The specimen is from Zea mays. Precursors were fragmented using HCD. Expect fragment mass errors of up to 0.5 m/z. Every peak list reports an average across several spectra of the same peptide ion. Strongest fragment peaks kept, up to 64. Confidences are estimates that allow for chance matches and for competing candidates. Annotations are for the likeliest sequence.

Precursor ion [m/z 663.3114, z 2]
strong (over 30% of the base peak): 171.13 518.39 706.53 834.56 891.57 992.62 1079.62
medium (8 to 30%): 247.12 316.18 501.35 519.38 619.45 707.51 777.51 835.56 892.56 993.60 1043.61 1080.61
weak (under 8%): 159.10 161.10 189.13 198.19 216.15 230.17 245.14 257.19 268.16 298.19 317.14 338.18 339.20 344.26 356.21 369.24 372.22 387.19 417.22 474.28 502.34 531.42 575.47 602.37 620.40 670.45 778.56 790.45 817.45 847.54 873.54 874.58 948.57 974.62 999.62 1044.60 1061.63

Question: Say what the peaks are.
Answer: 518.39 y4 | 619.45 y5 +T | 706.53 y6 +S | 777.51 y7 +A | 834.56 y8 +G | 891.57 y9 +G | 992.62 y10 +T | 1079.62 y11 +S | 247.12 b2 +DM | 257.19 y2-NH3 | 501.35 y4-NH3 | 873.54 y9-H2O | 974.62 y10-H2O | 1061.63 y11-H2O | 316.18 b3-H2O | 417.22 b4-H2O | 474.28 b5-H2O | 790.45 b9-H2O | 502.34 y4-NH3 isotope | 519.38 y4 isotope | 707.51 y6 isotope | 778.56 y7 isotope | 835.56 y8 isotope | 892.56 y9 isotope | 993.60 y10 isotope | 1080.61 y11 isotope

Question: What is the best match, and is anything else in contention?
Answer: DMSTGGASTPFVR
Reliability: 99%

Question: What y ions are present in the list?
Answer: y4, y5, y6, y7, y8, y9, y10 and y11.

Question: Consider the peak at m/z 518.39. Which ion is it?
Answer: Ion y4 is the peak at m/z 518.39: the last 4 residues (PFVR), charge 1+.